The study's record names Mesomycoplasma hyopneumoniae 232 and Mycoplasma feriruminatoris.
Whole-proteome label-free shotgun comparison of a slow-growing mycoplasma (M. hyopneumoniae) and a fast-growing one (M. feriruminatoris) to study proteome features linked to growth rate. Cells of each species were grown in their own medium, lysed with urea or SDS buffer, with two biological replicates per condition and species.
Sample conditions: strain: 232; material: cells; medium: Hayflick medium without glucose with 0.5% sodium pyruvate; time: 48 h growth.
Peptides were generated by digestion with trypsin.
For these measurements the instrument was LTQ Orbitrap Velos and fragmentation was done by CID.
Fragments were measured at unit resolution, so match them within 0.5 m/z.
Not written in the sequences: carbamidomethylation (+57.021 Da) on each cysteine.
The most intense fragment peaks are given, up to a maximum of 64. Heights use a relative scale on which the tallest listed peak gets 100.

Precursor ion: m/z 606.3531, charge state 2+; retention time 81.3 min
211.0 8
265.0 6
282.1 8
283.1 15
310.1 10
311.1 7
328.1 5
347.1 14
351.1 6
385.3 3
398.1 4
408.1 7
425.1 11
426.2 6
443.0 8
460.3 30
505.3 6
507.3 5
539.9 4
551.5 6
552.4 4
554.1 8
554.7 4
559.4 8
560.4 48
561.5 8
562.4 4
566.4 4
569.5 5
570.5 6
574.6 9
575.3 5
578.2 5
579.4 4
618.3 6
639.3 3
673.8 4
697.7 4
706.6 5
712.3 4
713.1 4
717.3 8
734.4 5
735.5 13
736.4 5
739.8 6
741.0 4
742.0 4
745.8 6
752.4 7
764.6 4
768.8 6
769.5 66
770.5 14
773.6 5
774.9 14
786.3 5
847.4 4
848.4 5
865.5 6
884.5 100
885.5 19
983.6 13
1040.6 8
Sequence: GNGVDPLVILSK, confident
Precursor mass error: -0.4 ppm
Species: Mesomycoplasma hyopneumoniae
Fragment matches: 211.0 is b3-H2O+, 310.1 is b4-H2O+, 328.1 is b4+, 347.1 is y3+, 385.3 is y7++, 425.1 is b5-H2O+, 460.3 is y4+, 559.4 is y5+, 734.4 is b8-H2O+, 752.4 is b8+, 769.5 is y7+, 770.5 is y7+ iso1, 847.4 is b9-H2O+, 848.4 is b9-NH3+, 865.5 is b9+, 884.5 is y8+, 885.5 is y8+ iso1, 983.6 is y9+, 1040.6 is y10+